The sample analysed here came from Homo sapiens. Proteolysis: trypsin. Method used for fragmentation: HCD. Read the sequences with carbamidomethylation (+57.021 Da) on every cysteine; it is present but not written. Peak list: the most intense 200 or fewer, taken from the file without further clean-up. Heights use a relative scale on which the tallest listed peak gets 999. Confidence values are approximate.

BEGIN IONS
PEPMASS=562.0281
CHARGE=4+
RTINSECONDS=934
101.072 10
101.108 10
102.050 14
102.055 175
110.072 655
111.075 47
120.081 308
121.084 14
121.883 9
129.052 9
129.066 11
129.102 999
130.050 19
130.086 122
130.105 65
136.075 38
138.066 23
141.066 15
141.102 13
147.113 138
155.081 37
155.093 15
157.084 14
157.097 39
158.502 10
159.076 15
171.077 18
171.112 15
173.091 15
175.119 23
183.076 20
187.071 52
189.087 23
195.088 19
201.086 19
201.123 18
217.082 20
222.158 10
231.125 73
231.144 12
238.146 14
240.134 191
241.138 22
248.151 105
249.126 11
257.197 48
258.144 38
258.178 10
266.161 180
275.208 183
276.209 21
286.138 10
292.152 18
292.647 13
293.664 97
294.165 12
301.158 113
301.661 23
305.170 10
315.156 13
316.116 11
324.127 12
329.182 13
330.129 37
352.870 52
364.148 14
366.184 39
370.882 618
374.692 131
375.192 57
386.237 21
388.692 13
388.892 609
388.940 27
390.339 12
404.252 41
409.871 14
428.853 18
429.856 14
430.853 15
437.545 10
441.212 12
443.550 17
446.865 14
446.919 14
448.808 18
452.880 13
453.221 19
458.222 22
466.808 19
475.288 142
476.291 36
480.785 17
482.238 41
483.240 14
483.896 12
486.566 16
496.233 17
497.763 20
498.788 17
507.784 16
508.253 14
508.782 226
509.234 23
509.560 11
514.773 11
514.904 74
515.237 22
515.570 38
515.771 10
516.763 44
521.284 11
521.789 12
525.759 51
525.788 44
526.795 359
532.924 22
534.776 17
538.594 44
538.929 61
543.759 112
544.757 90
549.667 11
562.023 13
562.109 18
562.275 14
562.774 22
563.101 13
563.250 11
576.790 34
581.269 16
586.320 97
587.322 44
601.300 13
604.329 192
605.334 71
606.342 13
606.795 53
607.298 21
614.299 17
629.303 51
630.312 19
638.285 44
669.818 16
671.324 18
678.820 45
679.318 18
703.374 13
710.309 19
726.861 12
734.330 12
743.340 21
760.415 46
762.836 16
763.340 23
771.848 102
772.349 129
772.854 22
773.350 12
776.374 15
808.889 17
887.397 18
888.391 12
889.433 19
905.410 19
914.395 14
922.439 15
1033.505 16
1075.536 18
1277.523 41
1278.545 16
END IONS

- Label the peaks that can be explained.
  y1	147.113
y2	275.208
y3	404.252
y4	475.288
y4^2	238.146
y5	604.329
y7	760.415
y10	1075.536
y11^2	606.795
b2	266.161
b4	482.238
b5	629.303
b5^2	315.156
b6	776.374
b6^2	388.692
b7	905.410
b8	1033.505
b10^2	614.299
b10^3	409.871
b11^2	678.820
b11^3	452.880
b12^2	743.340
b13^2	771.848
b13^3	514.904
y1-H2O	129.102
y1-NH3	130.086
y2-H2O	257.197
y2-NH3	258.178
y3-H2O	386.237
y5-H2O	586.320
y5-H2O^2	293.664
b2-H2O	248.151
b7-H2O	887.397
b8-H2O^2	508.253
b9-H2O^2	576.790
b11-H2O^2	669.818
b12-H2O^2	734.330
b13-NH3^2	763.340
precursor^4	562.023
internal EGV	286.138
internal GEE	316.116
internal HGE	324.127
internal AEK	329.182
internal EAE	330.129
internal SEF	364.148
internal EAEK	458.222
K immonium	101.108
E immonium	102.055
H immonium	110.072
F immonium	120.081
H immonium+i	111.075
F immonium+i	121.084
y1-H2O+i	130.105
y2+i	276.209
y5-H2O^2+i	294.165
y4+i	476.291
b4+i	483.240
b13^3+i	515.237
b13^3+2i	515.570
precursor^4+i	562.275
y5-H2O+i	587.322
y5+i	605.334
y5+2i	606.342
y11^2+i	607.298
b5+i	630.312
b11^2+i	679.318
b13^2+i	772.349
b13^2+2i	772.854
b13^2+3i	773.350

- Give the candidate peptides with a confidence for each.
  #1 HKSEFFEKHGEEGVEAEKK, probability 99%